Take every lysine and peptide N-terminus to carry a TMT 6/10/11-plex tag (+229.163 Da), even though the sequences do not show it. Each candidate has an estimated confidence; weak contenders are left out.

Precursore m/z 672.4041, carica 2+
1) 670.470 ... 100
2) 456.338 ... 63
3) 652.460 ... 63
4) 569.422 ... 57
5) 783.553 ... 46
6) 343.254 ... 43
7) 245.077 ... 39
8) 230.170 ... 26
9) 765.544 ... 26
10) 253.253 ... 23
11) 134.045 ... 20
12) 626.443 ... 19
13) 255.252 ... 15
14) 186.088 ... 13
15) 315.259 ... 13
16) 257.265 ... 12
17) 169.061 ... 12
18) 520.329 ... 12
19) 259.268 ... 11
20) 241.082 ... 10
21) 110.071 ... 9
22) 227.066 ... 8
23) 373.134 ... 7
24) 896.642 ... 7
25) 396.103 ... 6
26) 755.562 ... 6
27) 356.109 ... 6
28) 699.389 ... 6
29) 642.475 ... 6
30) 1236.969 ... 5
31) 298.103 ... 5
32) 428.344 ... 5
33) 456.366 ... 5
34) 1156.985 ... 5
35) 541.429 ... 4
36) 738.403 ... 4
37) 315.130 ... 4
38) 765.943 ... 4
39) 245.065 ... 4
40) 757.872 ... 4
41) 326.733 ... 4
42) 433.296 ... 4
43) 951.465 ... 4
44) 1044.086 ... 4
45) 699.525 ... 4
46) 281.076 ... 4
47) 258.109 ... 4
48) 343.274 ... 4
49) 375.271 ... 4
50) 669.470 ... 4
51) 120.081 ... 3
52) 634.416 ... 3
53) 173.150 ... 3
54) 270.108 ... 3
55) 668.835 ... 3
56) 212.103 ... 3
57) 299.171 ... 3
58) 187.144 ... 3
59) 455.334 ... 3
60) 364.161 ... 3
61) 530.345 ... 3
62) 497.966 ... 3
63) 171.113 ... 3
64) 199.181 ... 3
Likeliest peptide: LLLTLLGQED [0.99]
Modifications: only the fixed ones; Precursor mass error: +1.9 ppm; Bonds covered: 7 of 9; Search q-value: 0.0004; Neutral mass: 1342.794 Da; Residues the ladder does not order: G7-E9
Peak labels:
134.045: y1
343.254: b1
456.338: b2
569.422: b3
670.470: b4
783.553: b5
896.642: b6
245.077: y2-H2O
373.134: y3-H2O
652.460: b4-H2O
765.544: b5-H2O
315.259: a1
428.344: a2
541.429: a3
642.475: a4
755.562: a5
171.113: LG internal
186.088: GQ internal
258.109: QE internal
299.171: LGQ internal
315.130: GQE internal
230.170: intact tag

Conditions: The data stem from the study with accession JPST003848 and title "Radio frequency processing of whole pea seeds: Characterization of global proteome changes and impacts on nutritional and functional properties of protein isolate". This sample is of Lathyrus oleraceus subsp. oleraceus origin. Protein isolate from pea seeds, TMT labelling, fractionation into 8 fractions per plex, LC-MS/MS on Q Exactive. Recorded for this sample: material: seed protein isolate. Cleaved with trypsin. Analysis was carried out on Q Exactive.